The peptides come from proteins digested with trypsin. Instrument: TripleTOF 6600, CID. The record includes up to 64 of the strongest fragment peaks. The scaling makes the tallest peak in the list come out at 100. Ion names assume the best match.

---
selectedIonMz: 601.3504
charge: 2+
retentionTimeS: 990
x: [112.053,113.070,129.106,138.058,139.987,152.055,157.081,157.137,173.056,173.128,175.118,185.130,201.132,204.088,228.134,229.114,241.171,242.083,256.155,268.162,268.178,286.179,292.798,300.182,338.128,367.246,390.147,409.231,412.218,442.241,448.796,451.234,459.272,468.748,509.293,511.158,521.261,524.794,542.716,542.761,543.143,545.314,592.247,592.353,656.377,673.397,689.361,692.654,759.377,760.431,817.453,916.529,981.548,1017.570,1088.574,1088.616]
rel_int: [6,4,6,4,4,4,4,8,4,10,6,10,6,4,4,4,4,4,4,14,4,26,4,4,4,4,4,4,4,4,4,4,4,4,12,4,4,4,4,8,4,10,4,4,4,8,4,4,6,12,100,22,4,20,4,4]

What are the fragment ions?
673.397 → y_6+
760.431 → y_7+ +S
817.453 → y_8+ +G
409.231 → y_8++
916.529 → y_9+ +V
1017.570 → y_10+ +T
509.293 → y_10++
1088.616 → y_11+ +A
185.130 → b_2+ +IA
286.179 → b_3+ +T
656.377 → y_6-NH3+
268.162 → b_3-H2O+
157.137 → a_2+
592.353 → precursor-H2O++

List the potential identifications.
IATVGSAGEIRK (99%)

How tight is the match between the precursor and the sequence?
Error in ppm: +3.0 (calculated m/z 601.3486).

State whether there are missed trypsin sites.
1, C-terminal to R11.